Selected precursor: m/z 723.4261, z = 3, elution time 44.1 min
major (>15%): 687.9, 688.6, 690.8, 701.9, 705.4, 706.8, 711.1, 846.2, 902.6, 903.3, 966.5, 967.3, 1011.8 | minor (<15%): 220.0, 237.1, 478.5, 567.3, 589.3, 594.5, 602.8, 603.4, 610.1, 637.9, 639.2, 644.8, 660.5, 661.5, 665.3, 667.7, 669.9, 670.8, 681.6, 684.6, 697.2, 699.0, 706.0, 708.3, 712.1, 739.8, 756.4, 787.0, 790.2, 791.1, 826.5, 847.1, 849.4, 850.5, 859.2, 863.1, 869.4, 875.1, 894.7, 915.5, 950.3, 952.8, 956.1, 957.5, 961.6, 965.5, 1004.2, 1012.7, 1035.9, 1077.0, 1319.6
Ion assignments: 589.3 y(6); 849.4 y(8); 846.2 y(16)++; 902.6 y(17)++; 966.5 y(18)++; 644.8 y(18)+++; 690.8 y(19)+++; 237.1 b(2); 478.5 b(4); 602.8 b(11)++; 1319.6 b(12); 660.5 b(12)++; 869.4 b(16)++; 1011.8 b(19)++
Peptide: VHKISNVNKALDFIASKGVK, confident, 99%
Calculated monoisotopic mass: 2167.2477 Da
Mass error: +4.0 ppm
Intensity explained: 39%
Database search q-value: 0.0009
Protein: Alpha-actinin-1 (ACTN1, P12814)
Position in protein: 87-106
Neutral mass: 2167.256 Da

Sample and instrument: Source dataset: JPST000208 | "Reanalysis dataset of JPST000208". The sample derives from Homo sapiens. Experimental condition: material: cultured cells; health: colorectal cancer; mixed cell lines: SW480 (non-metastatic) and SW620 (metastatic). Proteins were subjected to digestion with trypsin. The mass spectrometer used for acquisition was LTQ Orbitrap Velos. Fragments were measured at unit resolution, so match them within 0.5 m/z.